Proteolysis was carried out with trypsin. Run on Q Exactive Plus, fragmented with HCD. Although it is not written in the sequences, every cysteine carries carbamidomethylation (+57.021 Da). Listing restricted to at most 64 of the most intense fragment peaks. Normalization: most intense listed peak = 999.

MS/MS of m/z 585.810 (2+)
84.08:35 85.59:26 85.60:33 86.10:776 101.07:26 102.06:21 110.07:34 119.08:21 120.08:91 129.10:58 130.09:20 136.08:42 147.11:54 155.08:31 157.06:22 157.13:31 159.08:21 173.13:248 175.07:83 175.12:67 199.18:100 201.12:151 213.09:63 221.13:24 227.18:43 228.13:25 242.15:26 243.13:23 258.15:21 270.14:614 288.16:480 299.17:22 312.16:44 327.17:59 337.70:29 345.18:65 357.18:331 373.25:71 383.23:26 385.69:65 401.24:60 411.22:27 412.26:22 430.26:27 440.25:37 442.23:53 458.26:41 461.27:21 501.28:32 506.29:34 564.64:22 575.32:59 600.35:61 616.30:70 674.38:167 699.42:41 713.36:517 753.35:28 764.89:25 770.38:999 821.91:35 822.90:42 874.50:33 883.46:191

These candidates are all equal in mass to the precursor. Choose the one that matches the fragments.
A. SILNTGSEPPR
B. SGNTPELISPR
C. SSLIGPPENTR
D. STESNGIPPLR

Answer: C

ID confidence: confident
Fragment annotation:
770.38: y(7)
86.10: imm L/I
270.14: b(3)-H2O
713.36: y(6)
288.16: b(3)
357.18: y(6)++
173.13: int(SL-CO)
883.46: y(8)
201.12: int(SL)
199.18: int(LI-CO)
175.07: b(2)
373.25: a(4)
616.30: y(5)
175.12: y(1)
385.69: y(7)++
401.24: b(4)
442.23: y(8)++
227.18: int(LI)
458.26: b(5)
440.25: b(5)-H2O
155.08: int(GP)
753.35: y(7)-NH3
383.23: b(4)-H2O
157.06: b(2)-H2O
102.06: imm E